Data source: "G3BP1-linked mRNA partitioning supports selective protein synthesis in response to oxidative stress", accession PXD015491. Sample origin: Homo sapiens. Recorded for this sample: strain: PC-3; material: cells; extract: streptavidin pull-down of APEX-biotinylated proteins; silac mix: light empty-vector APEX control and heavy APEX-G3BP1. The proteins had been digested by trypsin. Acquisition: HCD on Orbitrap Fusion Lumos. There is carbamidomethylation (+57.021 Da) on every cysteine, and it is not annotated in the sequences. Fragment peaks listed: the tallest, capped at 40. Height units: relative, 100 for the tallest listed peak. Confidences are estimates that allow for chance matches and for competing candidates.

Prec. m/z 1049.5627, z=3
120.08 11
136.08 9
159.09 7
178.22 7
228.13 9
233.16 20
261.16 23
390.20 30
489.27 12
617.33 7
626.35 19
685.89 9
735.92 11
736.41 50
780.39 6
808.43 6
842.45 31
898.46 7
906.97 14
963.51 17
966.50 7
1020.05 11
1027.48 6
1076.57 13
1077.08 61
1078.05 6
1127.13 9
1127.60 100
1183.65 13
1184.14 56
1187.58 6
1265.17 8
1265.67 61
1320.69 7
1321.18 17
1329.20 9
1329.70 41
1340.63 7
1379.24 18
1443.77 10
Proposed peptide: FLEVQYLTGGLIEPDTPGR(+10)VPLDEALQR(+10)
Probability correct: 99%
Alternative assignments: none found
Modifications: a heavy SILAC label on R19 and a heavy SILAC label on R28 | Precursor mass error: +3.2 ppm | Intensity explained: 85% | Taxon: Homo sapiens | Observed mass: 3145.666 Da
Matched peaks:
m/z 626.35: y5+
m/z 685.89: y12++
m/z 736.41: y13++
m/z 842.45: y15++
m/z 906.97: y16++
m/z 963.51: y17++
m/z 1020.05: y18++
m/z 1077.08: y20++
m/z 1127.60: y21++
m/z 1184.14: y22++
m/z 1265.67: y23++
m/z 1329.70: y24++
m/z 1379.24: y25++
m/z 1443.77: y26++
m/z 261.16: b2+
m/z 390.20: b3+
m/z 489.27: b4+
m/z 617.33: b5+
m/z 780.39: b6+
m/z 898.46: y16-NH3++
m/z 1320.69: y24-H2O++
m/z 1321.18: y24-NH3++
m/z 233.16: a2+
m/z 228.13: int VQ
m/z 120.08: Imm-F
m/z 136.08: Imm-Y